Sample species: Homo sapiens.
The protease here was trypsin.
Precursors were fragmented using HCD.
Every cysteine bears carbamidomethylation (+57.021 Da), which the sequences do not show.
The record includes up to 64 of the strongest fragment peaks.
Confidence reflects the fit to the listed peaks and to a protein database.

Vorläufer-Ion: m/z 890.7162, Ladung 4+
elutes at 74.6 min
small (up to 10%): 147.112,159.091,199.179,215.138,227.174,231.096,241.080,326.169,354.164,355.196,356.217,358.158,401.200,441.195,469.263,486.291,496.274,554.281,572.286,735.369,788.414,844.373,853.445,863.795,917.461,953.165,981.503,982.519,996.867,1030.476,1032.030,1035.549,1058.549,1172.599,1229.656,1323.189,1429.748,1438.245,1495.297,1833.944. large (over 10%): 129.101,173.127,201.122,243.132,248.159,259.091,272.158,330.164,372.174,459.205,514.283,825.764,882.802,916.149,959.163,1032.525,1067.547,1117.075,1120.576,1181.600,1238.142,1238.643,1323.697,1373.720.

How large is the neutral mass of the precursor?
From (m/z − 1.00728) × 4 we get 3558.836 Da.

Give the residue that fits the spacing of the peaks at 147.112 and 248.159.
The difference is 101.047, which corresponds to threonine (T), residue mass 101.048.

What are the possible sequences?
- TVEELLETGLIQ(deam)VATKEEELNAIRTENSSLTK (near certain, 99%)

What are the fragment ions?
173.127 a2, 201.122 b2, 259.091 internal EE, 1067.547 y19²⁺, 1238.643 y22²⁺ M+1, 1181.600 y21²⁺, 1323.697 y24²⁺ M+1, 372.174 internal EEL, 243.132 internal EL, 1117.075 y20²⁺, 330.164 b3, 1032.525 y18²⁺ M+1, 1373.720 y25²⁺, 459.205 b4, 129.101 y1-H2O, 248.159 y2, 1238.142 y22²⁺, 1120.576 y30³⁺, 272.158 internal TGL, 916.149 y25³⁺, 959.163 y26³⁺, 825.764 y22³⁺, 401.200 internal LETG, 231.096 internal ET, 227.174 internal LL, 1172.599 y21-H2O²⁺, 1323.189 y24²⁺, 147.112 y1, 917.461 y16²⁺, 241.080 internal EE-H2O, 1032.030 y18²⁺, 572.286 b5, 354.164 internal EEL-H2O, 1438.245 y26²⁺, 981.503 y17²⁺, 554.281 b5-H2O, 1429.748 y13-NH3, 356.217 internal ELL, 788.414 y14²⁺, 199.179 internal LL-CO, 358.158 internal VEE, 215.138 internal LT, 441.195 b4-H2O, 1058.549 y19-H2O²⁺

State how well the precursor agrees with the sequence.
Computed m/z 890.7202, giving -4.5 ppm error.